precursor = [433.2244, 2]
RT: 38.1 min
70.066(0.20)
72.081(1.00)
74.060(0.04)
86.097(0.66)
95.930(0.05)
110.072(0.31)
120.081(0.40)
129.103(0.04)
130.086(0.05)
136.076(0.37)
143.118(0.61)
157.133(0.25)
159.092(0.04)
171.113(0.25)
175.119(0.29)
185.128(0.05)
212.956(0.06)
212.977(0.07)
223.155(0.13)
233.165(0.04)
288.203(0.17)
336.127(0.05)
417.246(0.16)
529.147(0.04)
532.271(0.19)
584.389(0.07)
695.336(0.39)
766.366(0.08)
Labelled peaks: 175.119 is y1 +R, 288.203 is y2 +L, 417.246 is y3 +E, 532.271 is y4 +D, 695.336 is y5 +Y, 766.366 is y6 +A, 171.113 is b2 +VA, 143.118 is a2, 72.081 is immonium V, 86.097 is immonium L/I, 136.076 is immonium Y
Interpretation: VAYDELR [secure]
Theoretical neutral mass: 864.4341 Da
Mass error: +0.1 ppm
Matched intensity: 69%
Bond coverage: 6 of 6
Stretches of unproven order: none

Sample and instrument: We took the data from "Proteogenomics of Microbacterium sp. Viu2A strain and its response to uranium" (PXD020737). The biological material was derived from Microbacterium sp. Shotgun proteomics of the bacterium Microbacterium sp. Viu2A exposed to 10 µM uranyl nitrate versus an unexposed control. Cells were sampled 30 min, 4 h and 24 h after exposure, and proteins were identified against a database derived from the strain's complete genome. Recorded for this sample: strain: Viu2A. Digestion enzyme: trypsin. Spectra from Q Exactive HF.